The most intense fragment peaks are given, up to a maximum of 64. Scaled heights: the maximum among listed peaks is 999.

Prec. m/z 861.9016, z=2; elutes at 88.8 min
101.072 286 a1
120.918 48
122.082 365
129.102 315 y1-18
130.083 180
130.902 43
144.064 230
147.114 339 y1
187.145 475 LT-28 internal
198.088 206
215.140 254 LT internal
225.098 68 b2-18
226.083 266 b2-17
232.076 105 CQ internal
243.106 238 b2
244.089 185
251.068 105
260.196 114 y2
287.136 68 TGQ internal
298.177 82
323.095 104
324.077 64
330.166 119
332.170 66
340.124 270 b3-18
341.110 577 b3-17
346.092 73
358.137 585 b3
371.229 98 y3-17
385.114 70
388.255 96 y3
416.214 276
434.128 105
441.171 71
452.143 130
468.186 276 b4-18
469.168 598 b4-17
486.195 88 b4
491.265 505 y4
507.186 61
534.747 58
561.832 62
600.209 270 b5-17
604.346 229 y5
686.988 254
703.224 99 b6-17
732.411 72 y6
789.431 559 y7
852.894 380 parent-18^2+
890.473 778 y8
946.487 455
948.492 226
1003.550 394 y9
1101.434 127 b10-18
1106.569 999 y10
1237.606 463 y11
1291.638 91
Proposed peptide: QNDQMCLTGQICQLK
Est. probability: 0.99
Monoisotopic mass: 1721.7899 Da
Precursor mass error: -0.7 ppm
Intensity explained: 73%
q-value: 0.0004
Protein match: KOW domain-containing protein (GSPATT00023145001, A0E3V5)
Position in protein: 550-564
Precursor neutral mass: 1721.789 Da
Residues the ladder does not order: Q1-N2

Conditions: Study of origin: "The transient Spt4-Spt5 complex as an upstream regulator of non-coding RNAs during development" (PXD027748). Sampled organism(s): Paramecium tetraurelia. Conditions of this sample: material: whole-cell extract; time: beginning of sexual cycle (meiosis); medium: WGP medium, then starved; extract: anti-FLAG immunoprecipitate. Proteins were subjected to digestion with trypsin. The experiment used Q Exactive as its mass spectrometer.